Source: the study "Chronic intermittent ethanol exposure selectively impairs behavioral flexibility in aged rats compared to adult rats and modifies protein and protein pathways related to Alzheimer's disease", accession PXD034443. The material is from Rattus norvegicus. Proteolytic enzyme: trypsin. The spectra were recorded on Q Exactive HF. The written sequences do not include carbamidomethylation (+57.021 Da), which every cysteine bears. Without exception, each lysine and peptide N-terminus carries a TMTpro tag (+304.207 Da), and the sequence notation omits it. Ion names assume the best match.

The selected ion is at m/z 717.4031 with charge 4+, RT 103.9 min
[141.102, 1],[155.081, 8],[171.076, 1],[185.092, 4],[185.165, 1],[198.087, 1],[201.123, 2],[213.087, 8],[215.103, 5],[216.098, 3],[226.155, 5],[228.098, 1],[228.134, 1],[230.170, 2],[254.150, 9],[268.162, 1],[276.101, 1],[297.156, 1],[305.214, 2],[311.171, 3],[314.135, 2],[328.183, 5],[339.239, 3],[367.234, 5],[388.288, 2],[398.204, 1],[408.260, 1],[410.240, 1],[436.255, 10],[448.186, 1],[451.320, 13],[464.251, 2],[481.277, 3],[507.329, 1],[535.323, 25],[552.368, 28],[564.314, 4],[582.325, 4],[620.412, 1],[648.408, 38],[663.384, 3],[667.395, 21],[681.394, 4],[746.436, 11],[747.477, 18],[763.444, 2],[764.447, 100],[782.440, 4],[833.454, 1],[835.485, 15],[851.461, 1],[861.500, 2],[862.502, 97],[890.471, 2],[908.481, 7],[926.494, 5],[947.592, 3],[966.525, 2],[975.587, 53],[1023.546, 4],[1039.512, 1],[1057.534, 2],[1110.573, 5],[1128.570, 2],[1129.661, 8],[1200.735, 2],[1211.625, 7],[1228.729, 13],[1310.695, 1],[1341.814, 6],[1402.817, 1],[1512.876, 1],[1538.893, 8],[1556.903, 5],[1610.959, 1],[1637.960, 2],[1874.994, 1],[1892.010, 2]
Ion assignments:
451.32: y1 +K
552.37: y2 +T
667.40: y3 +D
764.45: y4 +P
835.49: y5 +A
966.53: y6 +M
1023.55: y7 +G
1110.57: y8 +S
1211.63: y9 +T
1310.70: y10 +V
1892.01: y16
436.26: b1 +M
535.32: b2 +V
648.41: b3 +L
747.48: b4 +V
862.50: b5 +D
975.59: b6 +L
1129.66: b8 +PG
1228.73: b9 +V
1341.81: b10 +I
1556.90: b12 +NT
746.44: y4-H2O
1874.99: y16-NH3
1538.89: b12-H2O
1637.96: b13-H2O
408.26: a1
507.33: a2
620.41: a3
947.59: a6
1200.74: a9
155.08: PG internal
185.09: PD-CO internal
198.09: NT-H2O internal
201.12: TV internal
213.09: PD internal
215.10: VD internal
216.10: NT internal
228.13: IN internal
254.15: PGV internal
276.10: SGM internal
314.14: PDT internal
367.23: LPGV internal
481.28: PGVIN internal
582.33: PGVINT internal
305.21: intact tag
Candidate peptides: {"MVLVDLPGVINTVTSGMAPDTK": "99%"}
Modifications: only the fixed ones
Elemental formula: C114[13C]14H218N26[15N]4O38S2
Monoisotopic mass: 2865.5841 Da
Precursor error: -0.3 ppm
Intensity explained: 88%
Backbone bonds with an ion: 19 of 21
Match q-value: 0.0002
From protein: Dynamin-like GTPase OPA1, mitochondrial (Opa1, Q2TA68)
Location: 394-415
Species: Rattus norvegicus
Order not shown by the fragments: P7-G8, N11-T12